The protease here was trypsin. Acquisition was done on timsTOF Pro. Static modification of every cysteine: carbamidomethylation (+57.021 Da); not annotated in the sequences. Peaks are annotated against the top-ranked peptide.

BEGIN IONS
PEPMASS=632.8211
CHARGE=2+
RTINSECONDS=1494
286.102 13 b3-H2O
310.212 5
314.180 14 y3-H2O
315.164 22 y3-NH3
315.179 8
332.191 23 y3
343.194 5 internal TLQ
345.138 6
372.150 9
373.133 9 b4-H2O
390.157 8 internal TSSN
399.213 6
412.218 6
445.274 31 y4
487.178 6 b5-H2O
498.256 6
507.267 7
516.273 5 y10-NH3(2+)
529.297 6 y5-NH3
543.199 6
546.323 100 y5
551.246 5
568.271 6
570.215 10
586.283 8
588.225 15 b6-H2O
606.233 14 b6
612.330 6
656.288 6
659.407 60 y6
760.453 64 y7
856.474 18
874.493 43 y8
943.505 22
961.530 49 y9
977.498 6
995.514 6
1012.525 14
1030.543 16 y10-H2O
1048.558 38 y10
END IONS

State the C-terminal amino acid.
Lysine, symbol K.

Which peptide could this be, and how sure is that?
DTSSNTITLQGK - 99%

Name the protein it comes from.
Ig heavy chain Mem5-like (LOC113072693, A0A6P6MYM5, Carassius auratus), residues 88 to 99; number of other genes with the same peptide: 15.

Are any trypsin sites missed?
Missed cleavages: none.

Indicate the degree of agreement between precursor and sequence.
Using the theoretical m/z of 632.8226, one obtains an error of -2.4 ppm.

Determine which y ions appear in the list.
y3, y4, y5, y6, y7, y8, y9 and y10.